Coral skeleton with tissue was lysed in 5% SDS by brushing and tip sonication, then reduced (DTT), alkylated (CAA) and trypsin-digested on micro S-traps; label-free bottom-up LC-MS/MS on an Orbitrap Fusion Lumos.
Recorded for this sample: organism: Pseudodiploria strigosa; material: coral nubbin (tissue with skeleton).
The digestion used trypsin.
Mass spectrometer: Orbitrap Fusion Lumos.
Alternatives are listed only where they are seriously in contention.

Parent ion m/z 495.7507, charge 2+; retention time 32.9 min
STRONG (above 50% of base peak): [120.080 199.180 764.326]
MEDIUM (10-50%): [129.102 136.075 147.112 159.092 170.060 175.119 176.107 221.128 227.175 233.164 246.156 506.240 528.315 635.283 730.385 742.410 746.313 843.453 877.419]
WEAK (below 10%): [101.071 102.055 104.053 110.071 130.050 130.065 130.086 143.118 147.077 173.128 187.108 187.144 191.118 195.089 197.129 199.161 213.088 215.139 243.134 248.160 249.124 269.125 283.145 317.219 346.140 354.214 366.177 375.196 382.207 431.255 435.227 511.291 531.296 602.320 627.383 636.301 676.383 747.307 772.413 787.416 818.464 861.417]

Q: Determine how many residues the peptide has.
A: The peptide is 8 residues long.

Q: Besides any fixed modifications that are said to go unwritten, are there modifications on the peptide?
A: Modifications to report: none.

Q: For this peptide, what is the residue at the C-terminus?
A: Arginine, R.

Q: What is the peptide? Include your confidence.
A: LLEEMEAR
ID confidence: firm
Could also be: -

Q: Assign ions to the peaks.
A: 102.055 E immonium; 104.053 M immonium; 175.119 y1; 199.180 a2; 227.175 b2; 246.156 y2; 375.196 y3; 506.240 y4; 635.283 y5; 746.313 y6-H2O; 747.307 y6-NH3; 764.326 y6

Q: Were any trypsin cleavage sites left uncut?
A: There are none.

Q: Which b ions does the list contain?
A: b2.

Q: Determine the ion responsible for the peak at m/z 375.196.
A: m/z 375.196 is labelled y3, which refers to the last 3 residues (EAR), charge 1+.